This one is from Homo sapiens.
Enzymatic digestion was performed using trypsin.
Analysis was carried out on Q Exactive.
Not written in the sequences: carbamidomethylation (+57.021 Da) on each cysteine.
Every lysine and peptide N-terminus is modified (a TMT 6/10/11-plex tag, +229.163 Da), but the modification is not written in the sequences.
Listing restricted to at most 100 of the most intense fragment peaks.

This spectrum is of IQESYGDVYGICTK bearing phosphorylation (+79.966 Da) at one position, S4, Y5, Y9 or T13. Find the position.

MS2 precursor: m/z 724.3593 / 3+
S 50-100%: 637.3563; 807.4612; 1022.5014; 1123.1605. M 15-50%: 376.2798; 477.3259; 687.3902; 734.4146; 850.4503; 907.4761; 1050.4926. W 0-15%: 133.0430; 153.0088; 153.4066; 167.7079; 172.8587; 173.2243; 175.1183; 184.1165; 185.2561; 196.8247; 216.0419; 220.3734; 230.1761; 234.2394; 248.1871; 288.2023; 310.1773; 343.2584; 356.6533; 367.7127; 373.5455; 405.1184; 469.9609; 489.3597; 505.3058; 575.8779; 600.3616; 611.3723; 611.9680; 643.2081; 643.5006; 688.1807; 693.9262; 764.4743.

The modification must be on Y9, not on Y5, to fit b(5) at 850.4503, b(7) at 1022.5014 and y(6) at 1050.4926. Localization to Y9 is in line with y(2) at 477.3259, y(3) at 637.3563 and y(5) at 807.4612; localization to T13 is not. The fragment evidence, b(4) at 687.3902, b(7) at 1022.5014 and y(6) at 1050.4926, agrees with Y9 but not with S4. Modification site Y9, peptide IQESYGDVY(+79.97)GICTK.

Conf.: 99%
Fragment assignments:
133.0430	imm C(cam)
216.0419	imm Y(ph)
310.1773	y(3)-H2O++
343.2584	b(1)
376.2798	y(1)
477.3259	y(2)
600.3616	b(3)
637.3563	y(3)
687.3902	b(4)
807.4612	y(5)
850.4503	b(5)
907.4761	b(6)
1022.5014	b(7)
1050.4926	y(6)